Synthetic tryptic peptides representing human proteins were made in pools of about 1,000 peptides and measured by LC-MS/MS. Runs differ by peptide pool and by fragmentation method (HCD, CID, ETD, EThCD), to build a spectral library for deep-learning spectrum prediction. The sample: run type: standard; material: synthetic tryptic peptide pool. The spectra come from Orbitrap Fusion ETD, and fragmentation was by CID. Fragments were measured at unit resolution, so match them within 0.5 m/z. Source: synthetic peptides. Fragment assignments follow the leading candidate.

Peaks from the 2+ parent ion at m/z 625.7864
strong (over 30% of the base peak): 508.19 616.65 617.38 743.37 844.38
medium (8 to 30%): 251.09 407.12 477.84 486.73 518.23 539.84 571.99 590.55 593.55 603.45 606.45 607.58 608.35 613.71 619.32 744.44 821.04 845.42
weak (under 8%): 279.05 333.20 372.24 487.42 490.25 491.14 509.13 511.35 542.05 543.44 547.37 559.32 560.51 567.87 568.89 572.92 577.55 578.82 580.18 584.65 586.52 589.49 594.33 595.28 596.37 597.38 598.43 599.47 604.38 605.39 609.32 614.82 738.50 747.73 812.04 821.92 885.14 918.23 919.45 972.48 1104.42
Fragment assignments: 616.65 (p-H2O²⁺), 743.37 (y7), 844.38 (y8), 508.19 (b4), 744.44 (y7+i), 486.73 (y9²⁺), 845.42 (y8+i), 477.84 (y9-H2O²⁺), 407.12 (b3), 251.09 (a2), 518.23 (y5), 1104.42 (b10), 509.13 (b4+i), 372.24 (y7²⁺), 490.25 (b4-H2O), 279.05 (b2), 972.48 (y9)
Candidate: DYQTPQGENAK
Chance of being right: 0.99
Mods: none; Theoretical neutral mass: 1249.5575 Da; Mass error: +0.6 ppm; Share of listed intensity explained: 46%; Neutral mass: 1249.558 Da; Termini: one end was not made by the enzyme